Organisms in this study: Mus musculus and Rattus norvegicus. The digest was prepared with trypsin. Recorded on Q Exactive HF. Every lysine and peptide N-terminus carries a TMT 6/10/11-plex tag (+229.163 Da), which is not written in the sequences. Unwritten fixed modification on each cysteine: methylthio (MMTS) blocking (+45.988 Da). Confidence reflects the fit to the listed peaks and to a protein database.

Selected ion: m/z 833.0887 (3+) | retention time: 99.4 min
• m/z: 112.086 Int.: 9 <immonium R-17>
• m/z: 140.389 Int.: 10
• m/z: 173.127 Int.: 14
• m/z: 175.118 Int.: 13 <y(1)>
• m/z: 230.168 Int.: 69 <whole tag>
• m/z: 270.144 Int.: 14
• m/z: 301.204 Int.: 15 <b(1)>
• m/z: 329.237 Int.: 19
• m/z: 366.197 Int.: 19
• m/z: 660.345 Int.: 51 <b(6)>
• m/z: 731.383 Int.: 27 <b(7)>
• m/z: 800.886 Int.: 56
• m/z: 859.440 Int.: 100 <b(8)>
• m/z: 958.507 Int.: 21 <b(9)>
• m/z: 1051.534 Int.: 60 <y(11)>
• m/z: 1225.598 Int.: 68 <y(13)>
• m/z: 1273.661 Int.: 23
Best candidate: AASGSGAQVGGSISSGSSASSVTVTR, probable
Modifications: only the fixed ones | Molecular formula: C97[13C]4H174N31[15N]O41 | Intensity explained: 74% | Bond coverage: 8 of 25 | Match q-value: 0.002 | Protein: Prelamin-A/C (Lmna, P48679) | Taxon: Rattus norvegicus